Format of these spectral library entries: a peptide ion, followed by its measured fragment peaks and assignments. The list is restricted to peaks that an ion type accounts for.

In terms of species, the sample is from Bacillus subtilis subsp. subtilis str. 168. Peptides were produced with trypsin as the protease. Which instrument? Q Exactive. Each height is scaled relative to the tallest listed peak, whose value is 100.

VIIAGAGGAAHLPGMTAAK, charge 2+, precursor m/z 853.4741
1705.9491 65.38% "parent";
1493.7898 35.08% "y17";
1380.7009 22.91% "y16";
1309.6716 42.31% "y15";
1252.6365 7.90% "y14";
1181.6118 19.86% "y13";
1124.5819 6.05% "y12";
1031.6091 11.43% "b12";
996.5276 13.49% "y10";
925.4924 14.81% "y9";
918.5246 14.43% "b11";
890.5220 3.77% "a11";
788.4349 17.18% "y8";
675.3495 92.92% "y7";
657.3417 5.04% "y7-H2O";
655.3417 10.19% "y15^2";
591.3077 6.05% "y13^2";
578.3011 5.94% "y6";
525.3333 3.53% "b6";
454.3044 5.31% "b5";
397.2791 4.74% "b4";
390.2339 12.23% "y4";
326.2442 43.07% "b3";
313.1870 5.55% "int. IAGA";
298.2130 3.69% "int. IIA";
289.1884 9.51% "y3";
242.1505 6.01% "int. IAG";
218.1505 17.13% "y2";
213.1601 100.00% "b2";
200.1392 4.14% "y2-H2O";
185.1653 65.48% "a2";
185.1299 5.15% "int. IA";
147.1129 21.79% "y1";
130.0865 7.26% "y1-NH3";
129.1025 15.32% "y1-H2O";
110.0719 5.44% "imm H"
Confidence in the match: 99%

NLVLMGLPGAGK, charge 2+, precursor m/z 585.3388
942.5456 7.65% "y10";
843.4680 20.73% "y9";
730.3907 20.83% "y8";
599.3492 18.12% "y7";
429.2459 100.00% "y5";
332.1941 4.39% "y4";
327.2023 50.73% "b3";
309.1967 3.82% "b3-H2O";
302.1536 4.79% "int. LMG";
299.2066 4.51% "a3";
275.1733 4.34% "y3";
268.1648 11.02% "int. GLP";
228.1348 58.30% "b2";
226.1187 8.46% "int. PGA";
213.1598 10.69% "int. LV";
204.1337 12.01% "y2";
200.1395 95.85% "a2";
187.1087 3.54% "y2-NH3";
185.1644 17.77% "int. LV-CO";
155.0807 4.23% "int. PG";
147.1125 16.70% "y1";
130.0862 10.44% "y1-NH3";
129.1023 39.40% "y1-H2O"
Confidence in the match: 99%